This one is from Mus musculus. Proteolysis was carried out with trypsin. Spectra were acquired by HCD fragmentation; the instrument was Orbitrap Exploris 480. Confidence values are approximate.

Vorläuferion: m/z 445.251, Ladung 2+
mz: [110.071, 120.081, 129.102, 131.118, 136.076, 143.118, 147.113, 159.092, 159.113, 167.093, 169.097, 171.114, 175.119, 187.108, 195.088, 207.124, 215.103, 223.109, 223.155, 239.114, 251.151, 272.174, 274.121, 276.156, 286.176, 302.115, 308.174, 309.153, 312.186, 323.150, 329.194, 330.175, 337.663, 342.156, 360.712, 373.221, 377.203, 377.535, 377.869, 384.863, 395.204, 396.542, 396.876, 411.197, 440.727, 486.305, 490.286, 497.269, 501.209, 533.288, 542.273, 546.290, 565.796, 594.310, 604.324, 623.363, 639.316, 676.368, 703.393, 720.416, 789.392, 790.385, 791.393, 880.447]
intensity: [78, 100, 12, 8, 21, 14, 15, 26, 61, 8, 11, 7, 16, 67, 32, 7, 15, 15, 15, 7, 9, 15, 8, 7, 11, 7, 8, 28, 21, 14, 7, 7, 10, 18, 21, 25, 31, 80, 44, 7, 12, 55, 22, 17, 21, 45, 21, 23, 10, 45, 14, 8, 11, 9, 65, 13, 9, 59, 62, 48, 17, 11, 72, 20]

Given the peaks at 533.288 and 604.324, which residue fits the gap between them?
The peaks are 71.036 apart, matching alanine (A) with residue mass 71.037.

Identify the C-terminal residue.
Arginine, written R.

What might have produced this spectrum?
SVVAGLMGR
Probability correct: 98%

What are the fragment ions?
159.113 a2, 169.097 b2-H2O, 175.119 y1, 187.108 b2, 286.176 b3, 533.288 y5, 604.324 y6, 703.393 y7
Probably mixed in: VDWLTEK [z=2] - 147.113 y1, 215.103 b2, 276.156 y2, 377.203 y3, 490.286 y4, 676.368 y5, 791.393 y6